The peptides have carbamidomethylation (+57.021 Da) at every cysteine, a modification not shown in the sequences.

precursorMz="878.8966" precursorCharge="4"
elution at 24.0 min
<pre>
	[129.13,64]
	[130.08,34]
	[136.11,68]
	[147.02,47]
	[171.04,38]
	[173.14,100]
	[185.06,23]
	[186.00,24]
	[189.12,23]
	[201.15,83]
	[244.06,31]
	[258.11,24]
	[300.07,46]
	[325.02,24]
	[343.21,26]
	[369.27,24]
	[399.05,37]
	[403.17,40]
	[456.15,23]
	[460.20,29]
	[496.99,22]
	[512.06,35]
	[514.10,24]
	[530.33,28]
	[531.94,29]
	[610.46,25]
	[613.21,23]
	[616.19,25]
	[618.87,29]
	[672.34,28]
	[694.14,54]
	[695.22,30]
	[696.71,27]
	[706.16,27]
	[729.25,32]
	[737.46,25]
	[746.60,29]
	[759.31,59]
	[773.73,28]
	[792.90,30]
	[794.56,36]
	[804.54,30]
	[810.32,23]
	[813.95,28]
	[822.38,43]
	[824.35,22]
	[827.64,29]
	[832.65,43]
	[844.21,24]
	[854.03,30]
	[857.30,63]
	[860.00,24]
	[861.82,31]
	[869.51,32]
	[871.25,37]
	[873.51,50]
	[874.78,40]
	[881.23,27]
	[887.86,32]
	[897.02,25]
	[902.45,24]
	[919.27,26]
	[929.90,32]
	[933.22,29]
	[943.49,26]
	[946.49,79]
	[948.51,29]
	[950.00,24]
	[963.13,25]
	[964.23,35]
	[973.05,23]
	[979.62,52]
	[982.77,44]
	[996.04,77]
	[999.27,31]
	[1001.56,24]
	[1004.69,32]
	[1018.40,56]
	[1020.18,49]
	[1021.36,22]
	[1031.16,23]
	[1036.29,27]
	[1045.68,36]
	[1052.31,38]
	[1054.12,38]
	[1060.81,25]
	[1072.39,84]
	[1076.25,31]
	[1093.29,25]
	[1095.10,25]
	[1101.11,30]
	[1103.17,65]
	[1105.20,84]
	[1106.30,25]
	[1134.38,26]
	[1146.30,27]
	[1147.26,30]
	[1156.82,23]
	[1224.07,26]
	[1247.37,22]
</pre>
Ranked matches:
1. SIVCSDTKDQEEYNEEKPLNIYYCLCNK (very high)
Mods: only the fixed ones
Calculated monoisotopic mass: 3511.5582 Da
Mass error: -0.2 ppm
Matched intensity: 19%
Bond coverage: 11 of 27
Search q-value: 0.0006
Protein: STING ER exit protein (Steep1, Q9V412)
Organism: Drosophila melanogaster
Observed mass: 3511.557 Da
Order taken from the database: S1-I2, S5-Q10, N14-E16, K17-L19, N20-Y22, C24-N27
Fragment matches: imm. Y = 136.11 | y(1) = 147.02 | b(2) = 201.15 | b(3) = 300.07 | b(4) = 460.20 | y(5) = 694.14 | y(5) isotope = 695.22 | b(12)++ = 696.71 | y(6) = 857.30 | b(16)++ = 964.23 | y(15)++ = 979.62 | y(24)+++ = 1018.40 | y(16)++ = 1060.81 | b(10) = 1134.38 | y(9) = 1247.37

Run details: Species in the dataset: Drosophila melanogaster and Homo sapiens. Digested with trypsin. What were the spectra measured on? Orbitrap Fusion. Fragment masses are of low resolution, good to about 0.5 m/z.